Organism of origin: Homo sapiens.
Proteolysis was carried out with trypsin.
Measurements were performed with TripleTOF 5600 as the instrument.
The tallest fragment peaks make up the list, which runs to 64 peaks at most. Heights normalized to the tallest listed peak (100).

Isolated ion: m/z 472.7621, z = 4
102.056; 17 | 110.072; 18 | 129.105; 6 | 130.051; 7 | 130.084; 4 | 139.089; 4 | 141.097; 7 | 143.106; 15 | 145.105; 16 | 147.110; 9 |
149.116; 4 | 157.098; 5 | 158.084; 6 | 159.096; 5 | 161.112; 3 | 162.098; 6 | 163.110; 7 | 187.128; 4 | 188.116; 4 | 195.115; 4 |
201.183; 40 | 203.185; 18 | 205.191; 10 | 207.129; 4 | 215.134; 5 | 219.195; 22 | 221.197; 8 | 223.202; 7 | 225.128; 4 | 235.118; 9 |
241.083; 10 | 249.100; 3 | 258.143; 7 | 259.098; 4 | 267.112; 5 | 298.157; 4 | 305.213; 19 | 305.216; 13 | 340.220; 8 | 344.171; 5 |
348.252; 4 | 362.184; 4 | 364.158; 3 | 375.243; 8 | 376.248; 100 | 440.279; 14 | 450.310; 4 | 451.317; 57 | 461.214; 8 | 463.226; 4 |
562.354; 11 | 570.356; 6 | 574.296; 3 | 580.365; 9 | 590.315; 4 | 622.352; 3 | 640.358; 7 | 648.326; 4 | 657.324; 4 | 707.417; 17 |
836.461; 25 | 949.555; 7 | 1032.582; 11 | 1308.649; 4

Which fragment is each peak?
451.32,y1
580.37,y2
376.25,b1
570.36,b3
707.42,b4
836.46,b5
949.56,b6
590.32,b8^2
1308.65,b9
562.35,y2-H2O
1032.58,b7-H2O
348.25,a1
235.12,PH internal
461.21,PPHE internal
574.30,PPHEL internal
102.06,Imm-E
110.07,Imm-H
305.21,tag ion

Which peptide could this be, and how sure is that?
{"(+304.21)-APPHELTEEEK(+304.21)": "very high"}

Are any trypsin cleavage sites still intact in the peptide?
Missed cleavages: none.

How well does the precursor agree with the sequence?
The m/z should be 472.7623 in theory, so the error is -0.3 ppm.

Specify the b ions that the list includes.
b1, b3, b4, b5, b6, b8 and b9.